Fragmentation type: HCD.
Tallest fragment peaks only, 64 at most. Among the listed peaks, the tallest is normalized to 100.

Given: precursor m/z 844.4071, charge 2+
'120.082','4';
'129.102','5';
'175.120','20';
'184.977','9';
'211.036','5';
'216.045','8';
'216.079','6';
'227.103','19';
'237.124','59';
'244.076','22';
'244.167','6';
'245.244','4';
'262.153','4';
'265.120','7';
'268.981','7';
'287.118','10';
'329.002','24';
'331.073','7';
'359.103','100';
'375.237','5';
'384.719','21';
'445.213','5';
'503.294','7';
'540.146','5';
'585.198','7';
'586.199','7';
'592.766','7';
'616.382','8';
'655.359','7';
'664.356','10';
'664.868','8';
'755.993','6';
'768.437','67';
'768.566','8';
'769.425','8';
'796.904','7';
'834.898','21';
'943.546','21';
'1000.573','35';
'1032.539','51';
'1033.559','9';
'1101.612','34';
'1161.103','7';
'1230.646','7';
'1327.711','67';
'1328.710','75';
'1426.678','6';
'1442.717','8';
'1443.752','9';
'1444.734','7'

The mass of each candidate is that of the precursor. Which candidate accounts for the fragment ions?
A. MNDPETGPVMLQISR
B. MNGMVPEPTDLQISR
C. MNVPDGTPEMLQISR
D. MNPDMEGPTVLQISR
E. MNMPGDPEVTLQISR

(A)
Matched ions (b and y): 12 for A, 7 for B, 7 for C, 8 for D and 7 for E.

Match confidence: strong, 90%
Annotation: 175.120: y1; 262.153: y2; 375.237: y3; 503.294: y4; 616.382: y5; 943.546: y8; 1000.573: y9; 1101.612: y10; 1230.646: y11; 1327.711: y12; 664.356: y12++; 1426.678: b13; 655.359: y12-H2O++; 1328.710: y12 M+1